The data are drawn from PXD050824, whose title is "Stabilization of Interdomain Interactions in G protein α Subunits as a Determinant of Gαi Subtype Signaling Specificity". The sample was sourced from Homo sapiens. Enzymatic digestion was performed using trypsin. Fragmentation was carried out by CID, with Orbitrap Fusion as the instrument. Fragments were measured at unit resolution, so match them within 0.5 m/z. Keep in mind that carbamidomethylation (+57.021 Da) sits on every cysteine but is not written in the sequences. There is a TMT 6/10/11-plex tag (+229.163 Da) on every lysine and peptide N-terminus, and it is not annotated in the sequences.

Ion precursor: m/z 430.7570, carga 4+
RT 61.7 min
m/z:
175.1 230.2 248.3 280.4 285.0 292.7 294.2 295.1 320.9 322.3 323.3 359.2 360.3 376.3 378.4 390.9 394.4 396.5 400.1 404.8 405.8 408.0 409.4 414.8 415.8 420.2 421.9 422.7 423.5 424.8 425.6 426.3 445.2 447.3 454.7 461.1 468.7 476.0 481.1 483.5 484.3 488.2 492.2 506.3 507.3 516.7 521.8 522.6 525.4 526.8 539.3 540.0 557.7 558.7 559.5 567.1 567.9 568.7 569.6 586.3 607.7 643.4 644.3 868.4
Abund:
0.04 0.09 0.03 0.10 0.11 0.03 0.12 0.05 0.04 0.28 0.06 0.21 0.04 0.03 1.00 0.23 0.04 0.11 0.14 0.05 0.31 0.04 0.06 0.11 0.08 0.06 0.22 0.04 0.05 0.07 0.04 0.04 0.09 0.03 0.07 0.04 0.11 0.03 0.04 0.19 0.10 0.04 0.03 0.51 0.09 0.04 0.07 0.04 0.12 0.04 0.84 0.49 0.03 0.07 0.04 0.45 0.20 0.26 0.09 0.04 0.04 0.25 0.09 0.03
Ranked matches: {"KPAPPQHFSPR": "very strong, 99%"}
Mods: only the fixed ones; Chemical formula: C74[13C]8H128N20[15N]2O18; Error: +0.2 ppm; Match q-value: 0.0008; From protein: Ubiquitin carboxyl-terminal hydrolase 36 (USP36, Q9P275); Location: 538-548; Precursor neutral mass: 1718.999 Da; Order not fixed by the main ion series: P2-A3, P5-Q6, S9-P10
Fragment assignments:
m/z 175.1: y1
m/z 294.2: b1++
m/z 322.3: y5++
m/z 359.2: y3
m/z 360.3: y3 iso1
m/z 378.4: b3++
m/z 405.8: b7+++
m/z 483.5: y8++
m/z 506.3: y4
m/z 507.3: y4 iso1
m/z 539.3: b6++
m/z 559.5: a1
m/z 567.1: y10++
m/z 643.4: y5
m/z 644.3: y5 iso1
m/z 868.4: y7